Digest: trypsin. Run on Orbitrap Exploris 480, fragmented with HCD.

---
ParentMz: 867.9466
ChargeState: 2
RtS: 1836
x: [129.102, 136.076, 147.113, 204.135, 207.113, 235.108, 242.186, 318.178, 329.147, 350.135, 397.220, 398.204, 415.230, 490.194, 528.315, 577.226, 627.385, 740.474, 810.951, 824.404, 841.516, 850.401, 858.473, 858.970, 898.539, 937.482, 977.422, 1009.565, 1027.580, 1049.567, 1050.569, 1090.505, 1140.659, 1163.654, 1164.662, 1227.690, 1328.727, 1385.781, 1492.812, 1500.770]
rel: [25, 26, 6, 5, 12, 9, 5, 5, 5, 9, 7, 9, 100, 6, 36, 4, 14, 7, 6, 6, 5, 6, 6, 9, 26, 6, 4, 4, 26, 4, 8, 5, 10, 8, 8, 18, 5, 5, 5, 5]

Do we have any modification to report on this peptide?
No.

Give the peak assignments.
y1 +K 147.113, y2 +G 204.135, y3 +N 318.178, y4 +P 415.230, y5 +L 528.315, y6 +V 627.385, y7 +I 740.474, y8 +T 841.516, y9 +G 898.539, y10 +E 1027.580, y11 +L 1140.659, y12 +S 1227.690, y14 +GT 1385.781, b2 +YA 235.108, b3 +D 350.135, y1-H2O 129.102, y4-H2O 397.220, y4-NH3 398.204, y10-H2O 1009.565, b5-H2O 490.194, b6-H2O 577.226, b10-H2O 977.422, b11-H2O 1090.505, a2 207.113, imm(Y) 136.076

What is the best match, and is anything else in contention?
  YADGTSLEGTIVLPNGK - fairly high, 90%